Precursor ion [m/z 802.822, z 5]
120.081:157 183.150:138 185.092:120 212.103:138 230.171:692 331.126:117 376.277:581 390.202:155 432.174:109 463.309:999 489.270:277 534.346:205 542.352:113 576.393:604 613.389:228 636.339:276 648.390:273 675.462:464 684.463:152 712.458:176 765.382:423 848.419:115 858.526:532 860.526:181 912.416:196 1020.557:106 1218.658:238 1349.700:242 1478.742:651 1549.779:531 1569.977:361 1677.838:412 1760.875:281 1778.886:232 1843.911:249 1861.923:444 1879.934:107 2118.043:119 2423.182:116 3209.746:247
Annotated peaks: 120.081 = immonium F; 230.171 = tag ion; 376.277 = y1; 390.202 = b1; 463.309 = y2; 489.270 = b2; 534.346 = y3; 542.352 = int PSK[+229.1629]; 613.389 = int PSK[+229.1629]A; 636.339 = b3; 648.390 = y4; 712.458 = int PSK[+229.1629]AV; 765.382 = b4; 848.419 = b5-CH4SO; 858.526 = y6; 912.416 = b5; 1569.977 = y11
Candidate peptides:
1. [+229.1629]-C[+57.0215]VFEM[+15.9949]PNENDK[+229.1629]LNDMEPSK[+229.1629]AVPLNASK[+229.1629] 0.90
Formula: C162[13C]16H289N39[15N]4O54S3
Theoretical neutral mass: 4009.0770 Da
Share of listed intensity explained: 49%
Protein: Vesicle-associated membrane protein-associated protein A (VAPA, Q9P0L0)
Protein positions: 128-154
Neutral mass: 4009.074 Da
Stretches of unproven order: P6-E16, P17-V21, P22-L23

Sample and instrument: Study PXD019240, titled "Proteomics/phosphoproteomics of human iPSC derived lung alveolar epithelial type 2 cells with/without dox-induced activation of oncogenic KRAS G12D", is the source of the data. Material from Homo sapiens was analysed. Sample details: strain: iPSC line with NKX2-1 GFP and SFTPC tdTomato reporters; material: iPSC-derived alveolar epithelial type 2 cells; genotype: doxycycline-inducible KRAS G12D in AAVS1; extract: whole proteome; tmt mix: doxycycline vs vehicle. Cleavage enzyme: trypsin. These spectra were measured on Q Exactive HF-X. Charge deconvolution was applied to those fragments whose charge was readable.